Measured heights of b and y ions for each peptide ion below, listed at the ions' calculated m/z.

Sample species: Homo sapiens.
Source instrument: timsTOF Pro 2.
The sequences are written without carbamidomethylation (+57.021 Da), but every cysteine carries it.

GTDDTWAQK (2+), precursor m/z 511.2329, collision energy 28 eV
275.1714/4 "y2"
346.2085/27 "y3"
389.1303/16 "b4"
490.1780/19 "b5"
532.2878/37 "y4"
633.3355/31 "y5"
676.2573/18 "b6"
747.2944/9 "b7"
748.3624/51 "y6"
863.3894/100 "y7"

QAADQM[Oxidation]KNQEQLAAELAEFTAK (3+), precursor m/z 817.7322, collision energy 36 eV
298.1579/46 "y5++"
319.1976/56 "y3"
386.1670/51 "b4"
466.2660/67 "y4"
514.2256/80 "b5"
516.2324/46 "b9++"
580.7537/69 "b10++"
582.3190/24 "y11++"
595.3086/50 "y5"
644.7830/83 "b11++"
646.3483/36 "y12++"
666.3457/85 "y6"
701.3250/48 "b12++"
710.8696/43 "y13++"
736.8436/80 "b13++"
772.3621/58 "b14++"
779.4298/80 "y7"
789.3560/55 "b7"
831.9203/44 "y15++"
836.8834/27 "b15++"
893.4254/41 "b16++"
895.9678/52 "y16++"
903.3989/38 "b8"
908.4724/100 "y8"
969.4855/41 "y17++"
979.5095/46 "y9"
993.4653/42 "b18++"
1033.5148/8 "y18++"
1050.5466/42 "y10"
1091.0282/50 "y19++"
1117.5233/53 "b20++"
1126.5468/8 "y20++"
1160.5001/20 "b10"
1163.6306/45 "y11"
1291.6892/35 "y12"
1543.7169/19 "b14"

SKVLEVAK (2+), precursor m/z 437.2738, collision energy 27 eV
216.1343/6 "b2"
218.1499/12 "y2"
315.2027/3 "b3"
317.2183/12 "y3"
428.2867/10 "b4"
446.2609/19 "y4"
557.3293/10 "b5"
559.3450/46 "y5"
656.3978/10 "b6"
658.4134/100 "y6"
727.4349/1 "b7"
786.5084/3 "y7"

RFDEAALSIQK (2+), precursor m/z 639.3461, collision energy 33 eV
275.1714/45 "y2"
388.2554/20 "y3"
419.2037/36 "b3"
475.2875/61 "y4"
548.2463/27 "b4"
588.3715/24 "y5"
619.2834/20 "b5"
659.4086/18 "y6"
690.3206/36 "b6"
730.4457/8 "y7"
803.4046/64 "b7"
859.4883/30 "y8"
890.4366/91 "b8"
974.5153/28 "y9"
1003.5208/100 "b9"
1131.5793/43 "b10"

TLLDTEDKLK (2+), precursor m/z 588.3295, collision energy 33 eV
215.1390/14 "b2"
328.2231/7 "b3"
388.2918/30 "y3"
503.3188/18 "y4"
544.2977/18 "b5"
632.3614/20 "y5"
673.3403/24 "b6"
733.4091/53 "y6"
788.3672/16 "b7"
848.4360/62 "y7"
916.4622/23 "b8"
961.5201/100 "y8"
1029.5463/3 "b9"

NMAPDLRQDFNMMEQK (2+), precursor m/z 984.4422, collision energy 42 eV
317.1278/100 "b3"
404.2140/58 "y3"
535.2545/27 "y4"
666.2949/46 "y5"
926.4512/14 "b8"
927.4063/95 "y7"
1041.4781/80 "b9"
1302.5896/31 "b11"
1651.7567/62 "y13"

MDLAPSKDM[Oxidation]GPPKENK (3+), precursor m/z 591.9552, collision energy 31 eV
247.0747/12 "b2"
360.1588/71 "b3"
372.1915/15 "b7++"
390.1983/26 "y3"
431.1959/13 "b4"
458.7315/18 "y8++"
615.2807/37 "b6"
615.3461/27 "y5"
623.8085/23 "y11++"
672.3348/100 "y12++"
707.8534/57 "y13++"
712.3988/20 "y6"
757.3549/14 "b14++"
764.3954/32 "y14++"
769.4203/22 "y7"
821.9089/25 "y15++"
858.4026/20 "b8"
916.4557/14 "y8"
1031.4827/7 "y9"
1246.6096/13 "y11"
1343.6624/3 "y12"

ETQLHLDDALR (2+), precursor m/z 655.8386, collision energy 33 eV
231.0975/64 "b2"
288.2030/38 "y2"
359.1561/55 "b3"
359.2401/20 "y3"
472.2402/62 "b4"
474.2671/28 "y4"
589.2940/78 "y5"
609.2991/31 "b5"
702.3781/54 "y6"
722.3832/37 "b6"
837.4101/48 "b7"
839.4370/100 "y7"
952.4371/15 "b8"
952.5211/70 "y8"
1023.4742/13 "b9"
1080.5796/59 "y9"
1181.6273/15 "y10"

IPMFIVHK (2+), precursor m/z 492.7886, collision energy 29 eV
211.1441/36 "b2"
284.1717/44 "y2"
383.2401/27 "y3"
489.2530/39 "b4"
496.3242/15 "y4"
643.3926/100 "y5"
701.4055/16 "b6"
774.4331/66 "y6"
871.4858/42 "y7"

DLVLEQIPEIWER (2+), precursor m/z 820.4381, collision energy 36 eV
229.1183/33 "b2"
328.1867/36 "b3"
441.2708/53 "b4"
490.2408/25 "y3"
570.3134/22 "b5"
603.3250/13 "y4"
698.3719/46 "b6"
732.3675/28 "y5"
811.4560/55 "b7"
829.4203/100 "y6"
908.5088/42 "b8"
942.5043/25 "y7"
1070.5629/47 "y8"
1150.6354/14 "b10"
1199.6055/19 "y9"
1312.6896/6 "y10"
1411.7579/14 "y11"

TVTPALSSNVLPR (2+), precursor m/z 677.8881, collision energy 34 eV
201.1234/39 "b2"
272.1717/69 "y2"
302.1711/69 "b3"
385.2558/38 "y3"
470.2609/5 "b5"
583.3450/39 "b6"
598.3671/42 "y5"
670.3770/11 "b7"
685.3992/61 "y6"
772.4312/100 "y7"
871.4520/31 "b9"
885.5153/26 "y8"
956.5524/34 "y9"
970.5204/29 "b10"
1053.6051/91 "y10"
1154.6528/20 "y11"

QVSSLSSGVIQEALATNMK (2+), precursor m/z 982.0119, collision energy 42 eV
315.1663/41 "b3"
402.1983/31 "b4"
493.2439/68 "y4"
515.2824/97 "b5"
564.2810/62 "y5"
602.3144/26 "b6"
677.3651/72 "y6"
689.3464/46 "b7"
746.3679/62 "b8"
748.4022/59 "y7"
845.4363/25 "b9"
877.4448/45 "y8"
958.5204/46 "b10"
1005.5034/100 "y9"
1086.5790/51 "b11"
1118.5874/84 "y10"
1217.6559/54 "y11"
1274.6772/99 "y12"
1286.6587/26 "b13"
1361.7094/38 "y13"
1399.7427/48 "b14"
1448.7413/38 "y14"
1470.7799/44 "b15"
1561.8254/20 "y15"

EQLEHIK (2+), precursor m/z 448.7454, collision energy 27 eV
258.1085/14 "b2"
260.1969/8 "y2"
371.1925/11 "b3"
397.2558/44 "y3"
500.2351/10 "b4"
526.2984/70 "y4"
637.2940/14 "b5"
639.3824/100 "y5"
750.3781/14 "b6"
767.4410/13 "y6"